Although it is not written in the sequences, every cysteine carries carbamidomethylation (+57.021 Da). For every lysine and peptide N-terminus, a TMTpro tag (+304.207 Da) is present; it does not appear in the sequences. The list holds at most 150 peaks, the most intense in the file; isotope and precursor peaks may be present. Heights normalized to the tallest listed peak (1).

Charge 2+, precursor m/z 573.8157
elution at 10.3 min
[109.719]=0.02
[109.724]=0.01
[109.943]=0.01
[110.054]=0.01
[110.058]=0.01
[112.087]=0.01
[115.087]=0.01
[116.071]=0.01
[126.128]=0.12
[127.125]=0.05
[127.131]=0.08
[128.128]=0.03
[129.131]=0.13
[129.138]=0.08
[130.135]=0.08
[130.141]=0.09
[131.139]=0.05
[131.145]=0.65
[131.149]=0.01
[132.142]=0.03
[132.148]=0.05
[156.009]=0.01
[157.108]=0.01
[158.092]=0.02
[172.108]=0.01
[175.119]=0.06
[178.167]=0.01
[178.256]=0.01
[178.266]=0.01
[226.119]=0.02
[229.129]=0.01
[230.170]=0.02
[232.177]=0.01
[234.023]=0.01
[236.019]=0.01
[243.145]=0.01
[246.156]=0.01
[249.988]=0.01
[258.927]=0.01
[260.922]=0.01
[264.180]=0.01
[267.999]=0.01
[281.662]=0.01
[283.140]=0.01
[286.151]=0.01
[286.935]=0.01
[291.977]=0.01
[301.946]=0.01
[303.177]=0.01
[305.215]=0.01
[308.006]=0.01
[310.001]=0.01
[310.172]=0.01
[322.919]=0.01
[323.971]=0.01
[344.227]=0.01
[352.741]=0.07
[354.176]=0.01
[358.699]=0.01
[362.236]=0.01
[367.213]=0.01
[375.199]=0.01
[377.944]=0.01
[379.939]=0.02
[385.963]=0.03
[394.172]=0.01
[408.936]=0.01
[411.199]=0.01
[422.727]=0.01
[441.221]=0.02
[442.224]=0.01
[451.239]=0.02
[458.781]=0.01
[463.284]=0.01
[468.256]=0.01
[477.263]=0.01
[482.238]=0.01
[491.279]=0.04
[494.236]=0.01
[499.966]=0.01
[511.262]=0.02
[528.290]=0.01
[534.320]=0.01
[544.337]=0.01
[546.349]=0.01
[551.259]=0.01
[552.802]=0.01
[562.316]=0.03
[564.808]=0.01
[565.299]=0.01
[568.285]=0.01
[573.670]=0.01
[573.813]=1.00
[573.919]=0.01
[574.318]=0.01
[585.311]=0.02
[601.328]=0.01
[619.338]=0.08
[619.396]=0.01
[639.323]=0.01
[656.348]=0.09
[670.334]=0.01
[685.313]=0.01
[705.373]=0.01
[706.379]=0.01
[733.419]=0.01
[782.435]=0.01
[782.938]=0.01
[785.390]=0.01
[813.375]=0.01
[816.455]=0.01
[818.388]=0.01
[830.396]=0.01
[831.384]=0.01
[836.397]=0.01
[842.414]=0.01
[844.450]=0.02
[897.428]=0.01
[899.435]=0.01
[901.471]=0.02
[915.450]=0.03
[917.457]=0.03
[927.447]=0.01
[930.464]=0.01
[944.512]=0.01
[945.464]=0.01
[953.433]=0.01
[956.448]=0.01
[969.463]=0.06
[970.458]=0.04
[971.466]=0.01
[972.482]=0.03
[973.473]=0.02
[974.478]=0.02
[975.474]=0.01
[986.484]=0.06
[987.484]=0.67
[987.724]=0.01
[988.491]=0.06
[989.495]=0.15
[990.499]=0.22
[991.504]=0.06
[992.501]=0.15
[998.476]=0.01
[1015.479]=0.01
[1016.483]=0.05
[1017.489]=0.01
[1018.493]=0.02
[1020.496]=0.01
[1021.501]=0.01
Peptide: GEAGPQGAR
Reliability: 99%
Modifications: only the fixed ones
Calculated monoisotopic mass: 1145.6114 Da
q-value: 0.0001
Measured neutral mass: 1145.617 Da
Residues whose order the peaks leave open: P5-Q6
Annotation:
112.087 → imm R-NH3
126.128 → reporter ion
127.125 → reporter ion
127.131 → reporter ion
128.128 → reporter ion
129.131 → reporter ion
129.138 → reporter ion
130.135 → reporter ion
130.141 → reporter ion
131.139 → reporter ion
131.145 → reporter ion
131.149 → reporter ion
132.142 → reporter ion
132.148 → reporter ion
157.108 → y1-H2O
158.092 → y1-NH3
175.119 → y1
226.119 → int(AGP)
229.129 → y2-NH3
246.156 → y2
283.140 → int(GPQ)
286.151 → y3-NH3
303.177 → y3
305.215 → whole tag
354.176 → int(AGPQ)
362.236 → b1
463.284 → a2
491.279 → b2
511.262 → y5-NH3
528.290 → y5
534.320 → a3
562.316 → b3
564.808 → parent-H2O++
565.299 → parent-NH3++
568.285 → y6-NH3
573.813 → parent++
574.318 → parent++ isotope
585.311 → y6
601.328 → b4-H2O
619.338 → b4
639.323 → y7-NH3
656.348 → y7
785.390 → y8
816.455 → a6
844.450 → b6
901.471 → b7

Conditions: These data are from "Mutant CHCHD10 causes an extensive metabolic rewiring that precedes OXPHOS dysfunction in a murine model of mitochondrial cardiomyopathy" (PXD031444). The sample was taken from Mus musculus. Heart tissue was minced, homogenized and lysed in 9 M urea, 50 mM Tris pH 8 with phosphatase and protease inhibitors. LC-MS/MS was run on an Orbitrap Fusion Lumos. The sample: material: heart. The sample was digested using trypsin. The instrument was Orbitrap Fusion Lumos, and the fragmentation method was HCD.